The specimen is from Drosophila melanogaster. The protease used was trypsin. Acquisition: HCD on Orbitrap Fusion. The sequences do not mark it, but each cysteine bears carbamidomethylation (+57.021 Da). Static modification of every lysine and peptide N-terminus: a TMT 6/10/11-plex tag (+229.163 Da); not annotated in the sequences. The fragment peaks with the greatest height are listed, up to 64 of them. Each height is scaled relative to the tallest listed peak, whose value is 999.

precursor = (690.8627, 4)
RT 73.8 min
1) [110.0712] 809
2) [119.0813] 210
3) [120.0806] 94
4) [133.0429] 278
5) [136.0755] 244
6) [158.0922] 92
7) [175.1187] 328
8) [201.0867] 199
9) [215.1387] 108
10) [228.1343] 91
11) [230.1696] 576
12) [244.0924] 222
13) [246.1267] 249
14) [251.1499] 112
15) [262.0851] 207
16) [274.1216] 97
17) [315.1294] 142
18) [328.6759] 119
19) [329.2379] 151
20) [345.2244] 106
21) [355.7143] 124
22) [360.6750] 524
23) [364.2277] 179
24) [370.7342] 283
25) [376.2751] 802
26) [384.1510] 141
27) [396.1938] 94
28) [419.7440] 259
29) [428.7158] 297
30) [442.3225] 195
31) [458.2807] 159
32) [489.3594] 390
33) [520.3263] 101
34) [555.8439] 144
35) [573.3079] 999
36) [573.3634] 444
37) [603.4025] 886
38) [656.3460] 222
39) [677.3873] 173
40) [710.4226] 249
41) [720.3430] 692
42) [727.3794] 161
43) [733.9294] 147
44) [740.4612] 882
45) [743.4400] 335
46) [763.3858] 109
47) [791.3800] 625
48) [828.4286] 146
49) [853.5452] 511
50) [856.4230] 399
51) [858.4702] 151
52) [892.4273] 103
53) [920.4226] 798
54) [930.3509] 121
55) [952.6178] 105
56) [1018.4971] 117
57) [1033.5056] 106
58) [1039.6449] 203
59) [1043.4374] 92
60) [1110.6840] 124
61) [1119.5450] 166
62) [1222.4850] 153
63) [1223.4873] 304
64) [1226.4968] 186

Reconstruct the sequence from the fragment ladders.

The precursor, m/z 690.8627 with charge state 4+, has neutral mass 2759.422 Da.

Starting from water plus a proton (19.018), the y series reads from the C-terminus:
y1 376.2751: +357.2573 = K(+229.16)
y2 489.3594: +113.0843 = L/I
y3 603.4025: +114.0431 = N
y4 740.4612: +137.0587 = H
y5 853.5452: +113.0840 = L/I
y6 952.6178: +99.0726 = V
y7 1039.6449: +87.0271 = S
y8 1110.6840: +71.0391 = A
Beyond the last y ion, up to the whole peptide (MH+): 1649.74 = a gap, not read here

b series, N-terminal end first, starting from the mass of a proton (1.007):
b1 329.2379: +328.2306 = V with the terminal +229.16
b2 458.2807: +129.0428 = E
b3 573.3079: +115.0272 = D
b4 720.3430: +147.0351 = M(+15.99)
b5 791.3800: +71.0370 = A
b6 920.4226: +129.0426 = E
b7 1033.5056: +113.0830 = L/I

Between the cleavages of b 1033.5056 and y 1110.6840, by the precursor mass: 617.25 = a gap, not read here

Sequence with mass gaps: VEDM(ox)AEL(617.25 Da)ASVLHNLK. Leu and Ile weigh the same, so both are written L.

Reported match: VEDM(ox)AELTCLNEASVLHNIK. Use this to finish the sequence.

Gap 617.25 -> TC(cam)LNE (617.248)
The peptide's calculated mass is 2759.424 Da.

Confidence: 0.99
Peak identities:
  376.2751 y1
  489.3594 y2
  603.4025 y3
  740.4612 y4
  370.7342 y4++
  853.5452 y5
  952.6178 y6
  1039.6449 y7
  520.3263 y7++
  1110.6840 y8
  555.8439 y8++
  677.3873 y10++
  733.9294 y11++
  329.2379 b1
  458.2807 b2
  573.3079 b3
  720.3430 b4
  791.3800 b5
  920.4226 b6
  1033.5056 b7
  656.3460 b4-CH4SO
  727.3794 b5-CH4SO
  856.4230 b6-CH4SO
  763.3858 a5
  892.4273 a6
  201.0867 AE internal
  215.1387 LT internal
  228.1343 LN internal
  244.0924 NE internal
  246.1267 CL-CO internal
  251.1499 LH internal
  262.0851 TC internal
  274.1216 CL internal
  315.1294 NEA internal
  110.0712 immonium H
  133.0429 immonium C(cam)
  230.1696 intact tag